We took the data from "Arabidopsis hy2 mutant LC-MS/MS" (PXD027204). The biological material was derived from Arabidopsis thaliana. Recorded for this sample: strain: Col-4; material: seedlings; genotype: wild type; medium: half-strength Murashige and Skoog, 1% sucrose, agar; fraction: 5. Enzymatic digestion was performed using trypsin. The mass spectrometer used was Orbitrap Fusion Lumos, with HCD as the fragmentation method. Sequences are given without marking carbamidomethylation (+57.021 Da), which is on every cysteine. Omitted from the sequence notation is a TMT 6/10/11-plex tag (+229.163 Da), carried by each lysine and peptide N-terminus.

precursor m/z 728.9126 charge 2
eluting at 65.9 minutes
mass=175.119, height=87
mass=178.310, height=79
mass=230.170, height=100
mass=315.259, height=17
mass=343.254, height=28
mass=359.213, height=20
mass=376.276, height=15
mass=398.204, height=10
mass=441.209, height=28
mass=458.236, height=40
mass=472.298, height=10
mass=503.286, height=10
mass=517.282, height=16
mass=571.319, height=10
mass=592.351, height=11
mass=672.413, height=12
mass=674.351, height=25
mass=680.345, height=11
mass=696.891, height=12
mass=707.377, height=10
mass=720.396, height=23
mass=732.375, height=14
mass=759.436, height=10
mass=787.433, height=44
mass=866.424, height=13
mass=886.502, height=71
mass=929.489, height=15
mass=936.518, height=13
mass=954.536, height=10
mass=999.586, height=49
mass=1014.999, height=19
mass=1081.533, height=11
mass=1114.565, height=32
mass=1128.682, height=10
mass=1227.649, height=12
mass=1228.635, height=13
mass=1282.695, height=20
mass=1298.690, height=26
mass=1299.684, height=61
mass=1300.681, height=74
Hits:
* LCGNLVIPADR 99%
Modifications: only the fixed ones
Monoisotopic mass: 1455.8071 Da
Share of listed intensity explained: 57%
Cleavages seen: 7 of 10
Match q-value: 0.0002
Observed mass: 1455.811 Da
Order taken from the database: G3-N4, P8-D10
Explained peaks:
175.119 y1
458.236 y4
571.319 y5
954.536 y9
1114.565 y10
343.254 b1
503.286 b2
674.351 b4
787.433 b5
886.502 b6
999.586 b7
1282.695 b10
441.209 y4-NH3
936.518 y9-H2O
315.259 a1
759.436 a5
720.396 parent-NH3 2+
230.170 tag ion